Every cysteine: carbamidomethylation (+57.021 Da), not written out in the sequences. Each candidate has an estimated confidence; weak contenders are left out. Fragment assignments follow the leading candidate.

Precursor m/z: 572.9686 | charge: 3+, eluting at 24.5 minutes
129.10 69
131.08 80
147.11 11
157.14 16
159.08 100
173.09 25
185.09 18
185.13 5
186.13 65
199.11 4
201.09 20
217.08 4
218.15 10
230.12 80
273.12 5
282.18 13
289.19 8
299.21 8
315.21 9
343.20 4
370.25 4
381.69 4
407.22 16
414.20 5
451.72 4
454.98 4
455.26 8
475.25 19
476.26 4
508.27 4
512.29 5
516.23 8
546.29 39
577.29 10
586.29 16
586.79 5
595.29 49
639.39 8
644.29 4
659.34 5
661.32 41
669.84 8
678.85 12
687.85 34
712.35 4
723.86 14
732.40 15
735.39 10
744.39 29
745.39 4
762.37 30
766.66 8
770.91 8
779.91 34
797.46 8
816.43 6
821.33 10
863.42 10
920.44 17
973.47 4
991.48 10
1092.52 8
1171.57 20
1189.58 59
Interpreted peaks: y1 = 147.11, y2 = 218.15, y3 = 289.19, y6 = 546.29, y7 = 661.32, y8 = 762.37, y8^2 = 381.69, y9 = 863.42, y10 = 920.44, y11 = 991.48, y12 = 1092.52, y13 = 1189.58, y13^2 = 595.29, y14^2 = 659.34, y15^2 = 687.85, y16^2 = 744.39, y17^2 = 779.91, b2 = 159.08, b3 = 230.12, b4 = 343.20, b9 = 797.46, y1-H2O = 129.10, y7-NH3 = 644.29, y10-H2O^2 = 451.72, y11-H2O = 973.47, y13-H2O = 1171.57, y13-H2O^2 = 586.29, y15-H2O^2 = 678.85, y16-H2O^2 = 735.39, y17-H2O^2 = 770.91, a2 = 131.08, a4 = 315.21, AL-CO internal = 157.14, TA internal = 173.09, AL internal = 185.13, GK internal = 186.13, PT internal = 199.11, EA internal = 201.09, TD internal = 217.08, LGK internal = 299.21, ALGK internal = 370.25
Ranking: {"SAALGKPTAGTTDAGEAAK": 0.99}
Chemical formula: C71H121N21O28
Theoretical neutral mass: 1715.8690 Da
Mass error: +8.7 ppm
Share of listed intensity explained: 83%
Bonds covered: 15 of 18
Protein match: MAP7 domain-containing protein 2 (MAP7D2, Q96T17)
Protein's organism: Homo sapiens

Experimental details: Derived from Homo sapiens. MS/MS fragmentation: HCD.